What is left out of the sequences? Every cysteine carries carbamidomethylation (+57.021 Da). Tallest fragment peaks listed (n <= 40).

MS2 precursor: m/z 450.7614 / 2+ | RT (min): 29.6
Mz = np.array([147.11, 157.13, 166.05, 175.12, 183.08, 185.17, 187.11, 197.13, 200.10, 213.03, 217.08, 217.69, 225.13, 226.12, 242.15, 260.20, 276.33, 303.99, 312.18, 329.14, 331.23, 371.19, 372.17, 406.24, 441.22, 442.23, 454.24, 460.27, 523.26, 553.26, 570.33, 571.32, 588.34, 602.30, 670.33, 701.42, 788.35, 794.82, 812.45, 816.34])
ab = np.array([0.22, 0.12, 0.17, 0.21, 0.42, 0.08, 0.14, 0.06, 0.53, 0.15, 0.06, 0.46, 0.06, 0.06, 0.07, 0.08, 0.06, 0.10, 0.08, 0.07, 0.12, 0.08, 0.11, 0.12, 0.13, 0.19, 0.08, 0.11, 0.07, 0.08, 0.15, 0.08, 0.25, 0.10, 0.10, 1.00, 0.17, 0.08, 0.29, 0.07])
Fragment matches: y(1) at 147.11, y(2) at 260.20, y(3) at 331.23, y(4) at 460.27, y(5) at 588.34, y(6) at 701.42, b(2) at 200.10, y(7)-NH3 at 812.45, y(7)-H2O 2+ at 406.24, b(2)-NH3 at 183.08, b(5)-NH3 at 553.26, int(QL) at 242.15, int(QEA) at 329.14, int(LQE) at 371.19, int(LQEA) at 442.23
Putative IDs:
- AQLQEAIK | 99%
Modifications: none; Formula: C39H69N11O13; Calculated monoisotopic mass: 899.5076 Da; Error: +0.7 ppm; Intensity explained: 55%; Cleavages seen: 6 of 7; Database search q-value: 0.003; Precursor neutral mass: 899.508 Da; Stretches of unproven order: A1-Q2

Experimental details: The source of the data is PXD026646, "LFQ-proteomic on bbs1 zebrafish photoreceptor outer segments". Sample from Danio rerio. The sample: material: photoreceptor outer segments (retina); genotype: bbs1 knockout; time: adult, 5 months; extract: sucrose gradient enriched outer segments. Proteins were subjected to digestion with trypsin. Fragmentation was carried out by HCD, with Q Exactive HF as the instrument.